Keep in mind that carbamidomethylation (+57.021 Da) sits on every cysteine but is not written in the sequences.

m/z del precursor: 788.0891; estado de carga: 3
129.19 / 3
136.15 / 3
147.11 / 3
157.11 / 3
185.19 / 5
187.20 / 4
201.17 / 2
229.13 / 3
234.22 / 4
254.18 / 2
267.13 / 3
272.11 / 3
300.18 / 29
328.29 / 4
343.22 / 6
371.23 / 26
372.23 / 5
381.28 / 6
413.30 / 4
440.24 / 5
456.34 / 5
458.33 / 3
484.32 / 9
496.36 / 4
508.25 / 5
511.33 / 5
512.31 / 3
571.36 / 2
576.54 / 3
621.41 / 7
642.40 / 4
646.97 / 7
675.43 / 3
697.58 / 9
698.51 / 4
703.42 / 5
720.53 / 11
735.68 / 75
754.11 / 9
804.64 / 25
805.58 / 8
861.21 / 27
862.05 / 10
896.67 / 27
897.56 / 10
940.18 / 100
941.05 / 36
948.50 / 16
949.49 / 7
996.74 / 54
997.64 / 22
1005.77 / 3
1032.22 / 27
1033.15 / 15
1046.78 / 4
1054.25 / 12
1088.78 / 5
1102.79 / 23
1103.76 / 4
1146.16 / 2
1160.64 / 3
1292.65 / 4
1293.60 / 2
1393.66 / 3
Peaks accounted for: {"147.11": "y1 +K", "234.22": "y2 +S", "381.28": "y3 +F", "496.36": "y4 +D", "1292.65": "y11", "646.97": "y11^2+", "1393.66": "y12 +T", "697.58": "y12^2+", "754.11": "y13^2+ +I", "804.64": "y14^2+ +T", "861.21": "y15^2+ +I", "896.67": "y16^2+ +A", "940.18": "y17^2+ +S", "996.74": "y18^2+ +I", "1032.22": "y19^2+ +A", "1088.78": "y20^2+ +L", "187.20": "b2 +AD", "300.18": "b3 +L", "371.23": "b4 +A", "484.32": "b5 +I", "571.36": "b6 +S", "642.40": "b7 +A", "129.19": "y1-H2O", "272.11": "a3", "343.22": "a4", "372.23": "b4 isotope", "1293.60": "y11 isotope"}
Putative peptide: ADLAISAITITPERESVVDFSK - secure, 99%
Precursor mass error: +1.1 ppm
Explained intensity: 55%
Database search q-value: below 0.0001
Protein: Glutamate receptor ionotropic, delta-1 (Grid1, Q61627)
Protein positions: 513-534
Species: Mus musculus

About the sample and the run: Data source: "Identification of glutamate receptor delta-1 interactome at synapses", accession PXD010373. The sample was obtained from Mus musculus. Experimental condition: strain: Swiss; material: brain synaptic membrane fraction; time: postnatal day 15; extract: immunoprecipitation, on-bead tryptic digest. The digestion used trypsin. MS/MS on Orbitrap Fusion Lumos, fragmentation by HCD. Fragment masses are of low resolution, good to about 0.5 m/z.